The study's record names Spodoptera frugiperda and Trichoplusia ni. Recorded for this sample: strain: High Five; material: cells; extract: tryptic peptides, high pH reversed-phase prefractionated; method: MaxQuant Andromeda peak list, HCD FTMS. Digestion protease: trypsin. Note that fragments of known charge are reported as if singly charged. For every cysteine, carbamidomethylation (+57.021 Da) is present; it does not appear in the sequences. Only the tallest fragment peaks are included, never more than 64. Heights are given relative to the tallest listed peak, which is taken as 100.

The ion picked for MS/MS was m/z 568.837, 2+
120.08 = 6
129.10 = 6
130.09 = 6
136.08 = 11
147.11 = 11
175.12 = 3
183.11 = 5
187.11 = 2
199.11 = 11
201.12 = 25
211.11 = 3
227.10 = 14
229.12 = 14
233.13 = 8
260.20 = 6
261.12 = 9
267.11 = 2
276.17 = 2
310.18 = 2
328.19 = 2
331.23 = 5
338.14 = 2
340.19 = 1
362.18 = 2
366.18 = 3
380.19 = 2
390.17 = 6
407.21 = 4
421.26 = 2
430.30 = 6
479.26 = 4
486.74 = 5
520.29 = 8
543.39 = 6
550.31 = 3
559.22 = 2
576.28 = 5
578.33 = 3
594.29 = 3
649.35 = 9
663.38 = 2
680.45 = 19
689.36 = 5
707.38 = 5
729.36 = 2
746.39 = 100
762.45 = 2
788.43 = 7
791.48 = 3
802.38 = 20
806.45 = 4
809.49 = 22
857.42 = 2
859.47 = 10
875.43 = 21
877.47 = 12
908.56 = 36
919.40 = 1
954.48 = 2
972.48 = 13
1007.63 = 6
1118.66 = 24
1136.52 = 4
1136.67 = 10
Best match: EVVEHLVALK 99%
Chemical formula: C52H89N13O15
Monoisotopic mass: 1135.6601 Da
Matched intensity: 42%
Bonds covered: 9 of 9
Taxon: Trichoplusia ni
Neutral mass: 1135.659 Da
Ions assigned: 147.11: y1; 260.20: y2; 331.23: y3; 430.30: y4; 543.39: y5; 680.45: y6; 809.49: y7; 908.56: y8; 1007.63: y9; 229.12: b2; 328.19: b3; 594.29: b5; 707.38: b6; 806.45: b7; 129.10: y1-H2O; 130.09: y1-NH3; 791.48: y7-H2O; 211.11: b2-H2O; 310.18: b3-H2O; 576.28: b5-H2O; 689.36: b6-H2O; 788.43: b7-H2O; 859.47: b8-H2O; 201.12: a2; 1136.67: parent; 366.18: int(VEH); 380.19: int(EHL); 421.26: int(HLVA); 479.26: int(VEHL)